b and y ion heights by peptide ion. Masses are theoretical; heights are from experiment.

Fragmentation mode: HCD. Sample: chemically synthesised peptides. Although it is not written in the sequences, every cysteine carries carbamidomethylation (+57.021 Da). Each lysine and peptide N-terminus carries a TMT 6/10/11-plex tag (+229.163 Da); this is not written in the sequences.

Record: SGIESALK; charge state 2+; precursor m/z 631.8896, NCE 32
317.202	46	b1
374.224	36	b2
376.276	100	y1
487.308	59	b3
489.360	45	y2
560.397	35	y3
616.350	77	b4
647.429	80	y4
703.382	41	b5
774.419	64	b6
776.472	72	y5
887.504	60	b7
889.556	18	y6
946.577	41	y7

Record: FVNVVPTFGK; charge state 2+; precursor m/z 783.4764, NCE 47
376.276	14	y1
377.239	100	b1
433.297	25	y2
476.307	46	b2
580.366	15	y3
590.350	99	b3
681.413	6	y4
689.418	20	b4
778.466	23	y5
788.487	5	b5
877.534	3	y6

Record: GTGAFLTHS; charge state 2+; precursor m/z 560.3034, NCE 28
243.109	100	y2
287.192	2	b1
344.156	32	y3
388.239	2	b2
445.261	3	b3
457.241	5	y4
507.782	44	b8++
516.298	21	b4
604.309	2	y5
663.366	43	b5
776.450	46	b6
877.498	75	b7

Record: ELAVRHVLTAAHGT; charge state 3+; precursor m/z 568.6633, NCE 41
120.066	6	y1
177.087	3	y2
314.146	16	y3
359.213	8	b1
399.755	6	b5++
468.285	15	b6++
472.297	6	b2
517.819	23	b7++
543.334	8	b3
574.361	26	b8++
624.885	50	b9++
660.404	100	b10++
695.922	75	b11++

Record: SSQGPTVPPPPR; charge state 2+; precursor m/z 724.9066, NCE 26
175.119	5	y1
272.172	2	y2
317.202	12	b1
369.224	5	y3
404.234	9	b2
466.277	10	y4
532.293	19	b3
563.330	90	y5
589.314	14	b4
662.398	4	y6
860.499	11	y8
886.483	100	b7
917.520	20	y9
983.536	8	b8
1080.589	3	b9
1132.611	12	y11

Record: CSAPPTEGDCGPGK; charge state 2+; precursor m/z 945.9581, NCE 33
376.276	8	y1
390.201	22	b1
433.297	1	y2
477.233	33	b2
530.350	15	y3
548.270	100	b3
587.371	14	y4
623.800	5	y10++
645.323	8	b4
672.327	64	y11++
707.845	2	y12++
747.402	38	y5
843.423	4	b6
862.429	4	y6
919.451	22	y7
972.466	11	b7
1029.487	2	b8
1048.493	5	y8
1144.514	15	b9
1149.541	3	y9
1246.594	10	y10
1304.545	2	b10
1343.646	46	y11
1361.566	3	b11
1414.683	5	y12
1501.715	4	y13

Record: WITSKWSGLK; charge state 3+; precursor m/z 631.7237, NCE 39
376.276	20	y1
416.250	27	b1
489.360	3	y2
529.334	11	b2
537.839	9	b5++
546.381	11	y3
588.879	4	y6++
630.381	6	b3
632.395	100	y7++
633.413	16	y4
674.395	5	b7++
682.919	15	y8++
702.906	5	b8++
717.413	2	b4
739.461	16	y9++
759.448	3	b9++
819.493	9	y5

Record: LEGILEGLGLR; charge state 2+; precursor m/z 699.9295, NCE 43
175.119	100	y1
288.203	8	y2
343.254	51	b1
345.224	13	y3
458.309	7	y4
472.297	39	b2
515.330	81	y5
529.318	58	b3
642.402	72	b4
644.373	10	y6
755.486	35	b5
757.457	11	y7
870.541	4	y8
884.529	19	b6
927.562	37	y9
941.551	33	b7
1054.635	6	b8
1056.605	21	y10
1111.656	10	b9

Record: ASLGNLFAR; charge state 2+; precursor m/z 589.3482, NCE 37
175.119	100	y1
246.156	5	y2
301.207	21	b1
388.239	14	b2
501.323	15	b3
506.309	7	y4
558.345	19	b4
672.388	91	b5
677.373	19	y6
785.472	61	b6
790.457	15	y7
877.489	36	y8
932.540	21	b7
1003.577	46	b8

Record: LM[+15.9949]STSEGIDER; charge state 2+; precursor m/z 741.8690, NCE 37
175.119	25	y1
304.162	100	y2
343.254	17	b1
419.188	2	y3
490.290	2	b2
577.322	1	b3
589.294	12	y5
678.369	2	b4
718.337	2	y6
765.401	2	b5
805.369	5	y7
894.444	3	b6
906.416	6	y8
951.465	5	b7
993.448	7	y9
1064.550	1	b8
1140.484	1	y10
1179.576	6	b9

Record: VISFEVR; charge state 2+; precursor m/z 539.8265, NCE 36
175.119	44	y1
274.187	100	y2
329.239	28	b1
403.230	3	y3
442.323	18	b2
529.355	24	b3
550.298	2	y4
637.330	11	y5
676.423	27	b4
750.414	27	y6
805.466	80	b5
904.534	11	b6